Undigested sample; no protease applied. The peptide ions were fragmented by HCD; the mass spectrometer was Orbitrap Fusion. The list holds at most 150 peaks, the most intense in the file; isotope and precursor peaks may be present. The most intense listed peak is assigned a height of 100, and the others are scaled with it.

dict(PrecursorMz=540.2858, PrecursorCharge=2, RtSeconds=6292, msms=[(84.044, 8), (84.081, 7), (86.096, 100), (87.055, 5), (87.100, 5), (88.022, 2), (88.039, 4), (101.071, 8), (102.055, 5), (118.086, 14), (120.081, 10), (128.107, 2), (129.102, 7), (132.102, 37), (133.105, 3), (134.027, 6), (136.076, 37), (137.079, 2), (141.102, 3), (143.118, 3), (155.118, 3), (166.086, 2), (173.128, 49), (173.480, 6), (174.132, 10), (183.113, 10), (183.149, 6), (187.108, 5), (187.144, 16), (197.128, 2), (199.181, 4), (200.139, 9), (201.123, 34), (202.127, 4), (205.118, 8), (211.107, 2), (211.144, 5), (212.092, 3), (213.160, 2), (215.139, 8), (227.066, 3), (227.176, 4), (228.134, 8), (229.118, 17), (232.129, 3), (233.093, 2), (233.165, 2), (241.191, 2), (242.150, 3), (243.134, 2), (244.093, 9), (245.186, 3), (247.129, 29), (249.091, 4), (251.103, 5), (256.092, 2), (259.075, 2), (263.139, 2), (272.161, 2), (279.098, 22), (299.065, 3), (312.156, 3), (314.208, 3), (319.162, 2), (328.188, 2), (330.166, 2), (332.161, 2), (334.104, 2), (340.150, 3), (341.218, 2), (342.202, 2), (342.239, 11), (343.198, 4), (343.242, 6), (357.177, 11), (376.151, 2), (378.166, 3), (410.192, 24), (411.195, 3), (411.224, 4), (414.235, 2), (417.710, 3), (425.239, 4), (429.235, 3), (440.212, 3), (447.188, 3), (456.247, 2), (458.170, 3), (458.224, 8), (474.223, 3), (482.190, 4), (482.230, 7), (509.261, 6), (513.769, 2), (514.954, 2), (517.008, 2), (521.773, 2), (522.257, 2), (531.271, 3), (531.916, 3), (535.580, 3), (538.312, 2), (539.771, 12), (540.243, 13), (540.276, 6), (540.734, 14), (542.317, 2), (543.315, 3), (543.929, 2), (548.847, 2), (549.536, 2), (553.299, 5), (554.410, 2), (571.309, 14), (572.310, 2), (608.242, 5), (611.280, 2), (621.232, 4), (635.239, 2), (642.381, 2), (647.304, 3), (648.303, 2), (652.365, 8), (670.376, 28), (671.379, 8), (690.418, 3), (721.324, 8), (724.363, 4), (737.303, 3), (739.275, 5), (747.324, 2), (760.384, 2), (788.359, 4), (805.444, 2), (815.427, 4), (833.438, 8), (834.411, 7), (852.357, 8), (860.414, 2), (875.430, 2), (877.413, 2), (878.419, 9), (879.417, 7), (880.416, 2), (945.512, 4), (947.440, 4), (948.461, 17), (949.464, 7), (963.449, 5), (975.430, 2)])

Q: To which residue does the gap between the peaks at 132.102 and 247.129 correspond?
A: The residue mass of aspartate (D) is 115.027, which matches the gap of 115.027.

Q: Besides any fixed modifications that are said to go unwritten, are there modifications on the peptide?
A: No, there is none to report.

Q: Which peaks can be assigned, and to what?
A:
* 132.102 = y(1)+
* 247.129 = y(2)+
* 410.192 = y(3)+
* 509.261 = y(4)+
* 215.139 = b(2)+
* 343.198 = b(3)+
* 458.224 = b(4)+
* 571.309 = b(5)+
* 670.376 = b(6)+
* 833.438 = b(7)+
* 948.461 = b(8)+
* 229.118 = y(2)-H2O+
* 197.128 = b(2)-H2O+
* 440.212 = b(4)-H2O+
* 553.299 = b(5)-H2O+
* 652.365 = b(6)-H2O+
* 815.427 = b(7)-H2O+
* 187.144 = a(2)+
* 543.315 = a(5)+
* 642.381 = a(6)+
* 805.444 = a(7)+
* 213.160 = LV internal
* 242.150 = LQ internal
* 244.093 = QD internal
* 251.103 = YD-CO internal
* 263.139 = VY internal
* 279.098 = YD internal
* 328.188 = DLV internal
* 357.177 = LQD internal
* 378.166 = VYD internal
* 456.247 = QDLV internal
* 84.044 = Imm-Q-NH3
* 86.096 = Imm-L/I
* 88.039 = Imm-D
* 101.071 = Imm-Q
* 136.076 = Imm-Y
* 87.100 = Imm-L/I isotope
* 133.105 = y(1)+ isotope
* 137.079 = Imm-Y isotope
* 411.195 = y(3)+ isotope
* 572.310 = b(5)+ isotope
* 671.379 = b(6)+ isotope
* 949.464 = b(8)+ isotope

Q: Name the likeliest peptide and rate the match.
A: TLQDLVYDL, 99%
Another precursor seems to contribute: TM[Oxidation]MLDILEV (2+), giving y(1)+ 118.086, b(2)+ 249.091, b(5)+ 608.242, b(6)+ 721.324, b(7)+ 834.411, b(8)+ 963.449